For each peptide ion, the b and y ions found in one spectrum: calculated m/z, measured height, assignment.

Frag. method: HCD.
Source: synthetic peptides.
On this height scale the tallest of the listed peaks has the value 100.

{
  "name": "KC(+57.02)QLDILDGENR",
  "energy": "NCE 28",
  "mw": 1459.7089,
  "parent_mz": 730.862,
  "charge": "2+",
  "mz": [1332.621, 1286.604, 1172.591, 1044.532, 986.498, 931.448, 871.471, 816.421, 758.387, 703.337, 666.814, 645.302, 590.253, 530.276, 475.226, 418.204, 417.191, 289.162, 289.133, 175.119],
  "h": [68, 3, 74, 56, 48, 68, 12, 60, 19, 66, 49, 35, 37, 12, 100, 4, 14, 28, 31, 10],
  "assignment": ["y11", "b11", "y10", "y9", "b8", "y8", "b7", "y7", "b6", "y6", "y11++", "b5", "y5", "b4", "y4", "y3", "b3", "y2", "b2", "y1"]
}

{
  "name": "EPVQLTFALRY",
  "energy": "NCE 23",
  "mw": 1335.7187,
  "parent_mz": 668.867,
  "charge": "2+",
  "mz": [1110.631, 1011.562, 883.504, 770.420, 669.372, 668.361, 604.345, 578.330, 567.314, 555.819, 522.303, 506.285, 454.230, 451.266, 338.182, 326.171, 182.081],
  "h": [2, 8, 18, 39, 100, 2, 4, 4, 2, 6, 15, 7, 2, 8, 16, 1, 3],
  "assignment": ["y9", "y8", "y7", "y6", "y5", "b6", "y10++", "b10++", "b5", "y9++", "y4", "y8++", "b4", "y3", "y2", "b3", "y1"]
}

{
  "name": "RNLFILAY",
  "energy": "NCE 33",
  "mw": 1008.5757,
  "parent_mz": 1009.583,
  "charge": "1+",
  "mz": [828.509, 757.472, 644.388, 531.304, 271.151, 182.081],
  "h": [100, 32, 24, 30, 32, 9],
  "assignment": ["b7", "b6", "b5", "b4", "b2", "y1"]
}

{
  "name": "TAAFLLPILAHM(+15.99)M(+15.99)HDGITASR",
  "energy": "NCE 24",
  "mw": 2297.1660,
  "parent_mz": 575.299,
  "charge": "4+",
  "mz": [954.495, 897.953, 841.411, 792.885, 736.343, 733.047, 719.368, 709.368, 685.689, 679.801, 644.282, 636.666, 617.366, 604.341, 598.971, 575.753, 561.276, 504.282, 434.236, 391.198, 244.129, 173.092],
  "h": [9, 14, 100, 5, 10, 2, 1, 39, 20, 9, 5, 25, 2, 3, 37, 1, 74, 2, 2, 5, 19, 45],
  "assignment": ["y17++", "y16++", "y15++", "y14++", "y13++", "y20+++", "y7", "y19+++", "y18+++", "y12++", "y11++", "y17+++", "b6", "y6", "y16+++", "y10++", "y15+++", "b5", "y4", "b4", "b3", "b2"]
}

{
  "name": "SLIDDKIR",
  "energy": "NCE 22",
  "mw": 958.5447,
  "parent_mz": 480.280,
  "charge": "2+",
  "mz": [785.440, 759.436, 672.356, 646.352, 544.261, 531.325, 436.764, 429.234, 416.298, 380.222, 323.680, 314.207, 288.203, 266.166, 201.123, 175.119],
  "h": [4, 77, 1, 63, 5, 13, 14, 5, 12, 100, 3, 10, 4, 2, 51, 7],
  "assignment": ["b7", "y6", "b6", "y5", "b5", "y4", "y7++", "b4", "y3", "y6++", "y5++", "b3", "y2", "y4++", "b2", "y1"]
}

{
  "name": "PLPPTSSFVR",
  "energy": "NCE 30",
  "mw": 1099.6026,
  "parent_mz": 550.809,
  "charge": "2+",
  "mz": [890.473, 793.420, 696.367, 595.320, 445.740, 397.214, 211.144],
  "h": [18, 11, 3, 1, 100, 9, 5],
  "assignment": ["y8", "y7", "y6", "y5", "y8++", "y7++", "b2"]
}

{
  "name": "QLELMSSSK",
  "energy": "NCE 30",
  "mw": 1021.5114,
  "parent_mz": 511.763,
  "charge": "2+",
  "mz": [894.460, 876.413, 781.376, 652.333, 539.249, 408.209, 371.193, 326.670, 321.177, 270.128, 242.150, 234.145, 147.113],
  "h": [13, 4, 92, 72, 100, 79, 6, 1, 24, 3, 12, 21, 17],
  "assignment": ["y8", "b8", "y7", "y6", "y5", "y4", "b3", "y6++", "y3", "y5++", "b2", "y2", "y1"]
}

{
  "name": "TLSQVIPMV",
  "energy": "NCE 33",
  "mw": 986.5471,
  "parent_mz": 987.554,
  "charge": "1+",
  "mz": [642.382, 529.298, 459.264, 430.230, 346.180, 302.171, 249.127, 215.139],
  "h": [10, 100, 20, 65, 64, 15, 16, 65],
  "assignment": ["b6", "b5", "y4", "b4", "y3", "b3", "y2", "b2"]
}